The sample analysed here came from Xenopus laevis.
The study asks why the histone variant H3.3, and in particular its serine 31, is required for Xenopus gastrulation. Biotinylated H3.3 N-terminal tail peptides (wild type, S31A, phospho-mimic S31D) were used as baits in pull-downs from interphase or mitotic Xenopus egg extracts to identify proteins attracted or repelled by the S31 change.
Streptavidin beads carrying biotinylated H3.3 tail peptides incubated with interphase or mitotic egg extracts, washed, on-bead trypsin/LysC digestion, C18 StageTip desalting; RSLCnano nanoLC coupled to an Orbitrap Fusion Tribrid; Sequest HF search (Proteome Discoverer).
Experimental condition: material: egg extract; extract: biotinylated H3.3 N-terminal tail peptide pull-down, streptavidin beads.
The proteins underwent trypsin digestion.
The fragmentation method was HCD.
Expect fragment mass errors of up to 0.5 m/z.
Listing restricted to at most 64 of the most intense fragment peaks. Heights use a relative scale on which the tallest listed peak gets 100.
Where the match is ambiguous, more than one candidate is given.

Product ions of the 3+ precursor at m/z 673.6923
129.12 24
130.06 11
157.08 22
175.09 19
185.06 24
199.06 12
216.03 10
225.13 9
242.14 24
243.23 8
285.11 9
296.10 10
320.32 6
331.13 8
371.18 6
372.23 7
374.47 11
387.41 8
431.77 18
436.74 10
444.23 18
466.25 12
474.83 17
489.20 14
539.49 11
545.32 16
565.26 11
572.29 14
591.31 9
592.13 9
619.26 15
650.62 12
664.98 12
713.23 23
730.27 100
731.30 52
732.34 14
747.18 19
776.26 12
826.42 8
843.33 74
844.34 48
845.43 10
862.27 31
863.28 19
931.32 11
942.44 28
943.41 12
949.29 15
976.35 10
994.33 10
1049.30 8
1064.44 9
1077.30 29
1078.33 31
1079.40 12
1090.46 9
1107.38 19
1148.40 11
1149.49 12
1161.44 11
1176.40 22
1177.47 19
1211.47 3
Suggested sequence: VRDTFQDSQVIGQTGIVR
Reliability: 99%
Modified residues: none | Calculated mass: 2018.0545 Da | Mass error: +0.3 ppm | Intensity explained: 55% | Cleavages seen: 11 of 17 | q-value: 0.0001 | Residues whose order the peaks leave open: V1-D3, T4-F5, G12-Q13, G15-V17
Ions assigned: 730.27: y7, 843.33: y8, 731.30: y7 isotope, 844.34: y8 isotope, 862.27: b7, 1077.30: b9, 942.44: y9, 713.23: y7-NH3, 1176.40: b10, 863.28: b7 isotope, 1177.47: b10 isotope, 175.09: y1, 747.18: b6, 444.23: y4, 431.77: b7++, 545.32: y5, 619.26: b5, 949.29: b8, 943.41: y9 isotope, 539.49: b9++, 931.32: b8-H2O, 826.42: y8-NH3, 371.18: b3